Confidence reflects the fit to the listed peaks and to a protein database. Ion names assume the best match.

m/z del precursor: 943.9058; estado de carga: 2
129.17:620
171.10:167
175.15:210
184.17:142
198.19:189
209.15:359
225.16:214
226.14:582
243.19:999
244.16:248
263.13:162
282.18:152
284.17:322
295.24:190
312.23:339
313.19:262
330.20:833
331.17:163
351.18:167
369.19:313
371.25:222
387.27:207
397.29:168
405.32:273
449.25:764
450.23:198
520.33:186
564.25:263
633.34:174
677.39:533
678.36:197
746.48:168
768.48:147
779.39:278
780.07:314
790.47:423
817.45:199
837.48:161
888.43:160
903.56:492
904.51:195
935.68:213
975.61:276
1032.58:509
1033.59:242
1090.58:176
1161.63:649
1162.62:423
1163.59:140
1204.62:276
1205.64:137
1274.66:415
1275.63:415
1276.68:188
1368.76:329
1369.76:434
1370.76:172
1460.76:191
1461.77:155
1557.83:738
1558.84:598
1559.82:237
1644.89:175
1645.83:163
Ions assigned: y12 = 1275.63 | b7-H2O = 779.39 | y9 = 975.61 | y11 = 1204.62 | y3 = 405.32 | y1 = 175.15 | y3-H2O = 387.27 | y7 = 817.45 | y14-NH3 = 1460.76 | y12 M+1 = 1276.68 | y4 = 520.33 | y10 = 1090.58 | y5 = 633.34 | y6 = 746.48 | b2 = 263.13 | y8 = 888.43 | y14-NH3 M+1 = 1461.77 | y11 M+1 = 1205.64
Ranking:
1. DFM[+15.9949]DSANDSAALLDTER (prob. 0.90)
Modified residues: oxidation on M3
Elemental formula: C76H119N21O33S
Calculated mass: 1885.8000 Da
Error: -1.6 ppm
Backbone bonds with an ion: 12 of 16
Source protein: Uncharacterized protein (A0A913WWE5)
Species: Exaiptasia diaphana
Observed mass: 1885.797 Da
Peptide ends: one end was not made by the enzyme
Order not fixed by the main ion series: D1-F2, M3-S5, T15-E16

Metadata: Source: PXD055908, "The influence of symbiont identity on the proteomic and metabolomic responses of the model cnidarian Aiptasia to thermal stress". The sample was prepared from Exaiptasia diaphana. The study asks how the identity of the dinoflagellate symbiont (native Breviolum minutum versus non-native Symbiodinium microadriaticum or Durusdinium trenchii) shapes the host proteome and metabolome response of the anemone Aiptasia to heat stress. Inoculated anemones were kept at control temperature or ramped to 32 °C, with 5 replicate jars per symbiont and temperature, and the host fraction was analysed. Proteolysis was carried out with trypsin. Acquisition details: instrument Orbitrap Fusion Lumos, fragmentation HCD. Fragment tolerance: 0.5 m/z.